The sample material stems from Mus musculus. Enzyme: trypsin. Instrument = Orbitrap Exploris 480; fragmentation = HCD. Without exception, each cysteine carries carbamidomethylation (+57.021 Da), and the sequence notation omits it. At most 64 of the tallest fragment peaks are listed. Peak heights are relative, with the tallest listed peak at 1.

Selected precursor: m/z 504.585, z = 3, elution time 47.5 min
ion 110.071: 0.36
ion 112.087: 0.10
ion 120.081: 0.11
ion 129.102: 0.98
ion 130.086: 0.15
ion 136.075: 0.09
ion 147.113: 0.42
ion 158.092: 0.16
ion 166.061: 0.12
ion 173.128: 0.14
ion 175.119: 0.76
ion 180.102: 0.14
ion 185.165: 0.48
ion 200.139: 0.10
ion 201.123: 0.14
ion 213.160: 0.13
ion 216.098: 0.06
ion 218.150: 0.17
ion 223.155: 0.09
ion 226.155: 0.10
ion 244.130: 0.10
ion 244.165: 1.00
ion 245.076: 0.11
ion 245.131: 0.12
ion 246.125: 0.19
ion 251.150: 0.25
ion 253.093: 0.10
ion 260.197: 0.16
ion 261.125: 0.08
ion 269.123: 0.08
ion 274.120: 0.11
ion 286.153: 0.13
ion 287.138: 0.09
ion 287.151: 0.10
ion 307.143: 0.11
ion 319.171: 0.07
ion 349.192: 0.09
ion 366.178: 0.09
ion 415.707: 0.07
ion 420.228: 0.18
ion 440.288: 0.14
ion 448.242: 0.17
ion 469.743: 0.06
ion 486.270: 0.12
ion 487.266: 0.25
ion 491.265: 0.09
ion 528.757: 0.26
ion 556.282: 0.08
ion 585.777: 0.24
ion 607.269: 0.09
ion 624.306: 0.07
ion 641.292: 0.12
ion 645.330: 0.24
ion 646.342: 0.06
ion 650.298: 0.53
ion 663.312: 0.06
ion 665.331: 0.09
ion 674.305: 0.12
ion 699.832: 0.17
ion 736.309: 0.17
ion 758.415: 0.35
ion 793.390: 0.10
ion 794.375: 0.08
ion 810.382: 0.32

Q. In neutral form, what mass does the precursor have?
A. The expression (m/z − 1.00728) × 3 evaluates to 1510.733 Da.

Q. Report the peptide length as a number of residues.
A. 13 amino acid residues.

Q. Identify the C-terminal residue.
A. The residue is arginine (R).

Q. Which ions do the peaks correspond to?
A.
- y1 +R, 175.119
- y3 +SG, 319.171
- y6 +PEE, 674.305
- y7^2+ +R, 415.707
- y9^2+ +PE, 528.757
- y10^2+ +N, 585.777
- y11^2+ +E, 650.298
- y12^2+ +V, 699.832
- b2 +LV, 213.160
- y1-17, 158.092
- y4-17^2+, 216.098
- y11-18^2+, 641.292
- a2, 185.165
- immonium R-17, 112.087

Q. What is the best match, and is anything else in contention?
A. LVENPERPEESGR - almost certain

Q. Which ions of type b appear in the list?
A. b2.